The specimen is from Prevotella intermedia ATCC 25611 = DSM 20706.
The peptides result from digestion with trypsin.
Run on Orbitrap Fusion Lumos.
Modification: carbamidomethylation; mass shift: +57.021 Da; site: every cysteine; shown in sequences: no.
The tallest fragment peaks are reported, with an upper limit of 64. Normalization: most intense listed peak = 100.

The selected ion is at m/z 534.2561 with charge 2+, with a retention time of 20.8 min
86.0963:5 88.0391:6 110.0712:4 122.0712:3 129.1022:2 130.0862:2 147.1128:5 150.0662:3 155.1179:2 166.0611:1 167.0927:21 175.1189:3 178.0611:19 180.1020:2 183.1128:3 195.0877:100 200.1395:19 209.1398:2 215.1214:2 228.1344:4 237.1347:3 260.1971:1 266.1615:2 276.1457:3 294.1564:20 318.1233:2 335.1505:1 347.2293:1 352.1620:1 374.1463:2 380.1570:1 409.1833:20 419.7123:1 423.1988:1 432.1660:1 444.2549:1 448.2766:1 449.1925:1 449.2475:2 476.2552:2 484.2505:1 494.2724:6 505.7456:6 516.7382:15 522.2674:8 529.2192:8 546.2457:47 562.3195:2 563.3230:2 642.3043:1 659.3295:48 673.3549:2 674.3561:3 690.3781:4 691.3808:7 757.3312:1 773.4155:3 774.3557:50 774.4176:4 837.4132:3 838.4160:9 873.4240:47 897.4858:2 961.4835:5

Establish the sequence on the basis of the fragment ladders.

Neutral mass 1066.498 Da (precursor m/z 534.2561, 2+).

Series: y; read from: C-terminus; start: water plus a proton (19.018):
y1 175.1189: +156.1011 = R
y2 335.1505: +160.0316 = C(+57.02)
y3 449.1925: +114.0420 = N
y4 546.2457: +97.0532 = P
y5 659.3295: +113.0838 = L/I
y6 774.3557: +115.0262 = D
y7 873.4240: +99.0683 = V
Whole peptide (MH+) minus the last y ion: 194.08 = a gap, perhaps G + H

With a proton (1.007) as the starting point, the b ladder from the N-terminus reads:
b2 195.0877: +194.0804 = a gap, perhaps G + H
b3 294.1564: +99.0687 = V
b4 409.1833: +115.0269 = D
b5 522.2674: +113.0841 = L/I

That gives [194.0804 Da]VDLPNCR; these steps do not settle the rest. Read L as L or I.

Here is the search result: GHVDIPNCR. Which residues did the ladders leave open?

194.0804 = GH (calculated 194.080)
The peptide's calculated mass is 1066.498 Da.

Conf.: almost certain, 99%
Explained peaks:
mz,ion
175.1189,y1
335.1505,y2
449.1925,y3
546.2457,y4
659.3295,y5
774.3557,y6
873.4240,y7
505.7456,y8++
195.0877,b2
294.1564,b3
409.1833,b4
522.2674,b5
318.1233,y2-NH3
432.1660,y3-NH3
529.2192,y4-NH3
642.3043,y5-NH3
757.3312,y6-NH3
276.1457,b3-H2O
167.0927,a2
266.1615,a3
494.2724,a5
209.1398,int. HV-CO
237.1347,int. HV
352.1620,int. HVD
86.0963,imm(L/I)
88.0391,imm(D)
110.0712,imm(H)
Further peaks fit a co-eluting peptide: NLM[Oxidation]QNTSIK, charge 2, m/z 532.77; its peaks: y1 147.1128, b2 228.1344, y2 260.1971, y3 347.2293, y4 448.2766, y5 562.3195, y6 690.3781, y7 837.4132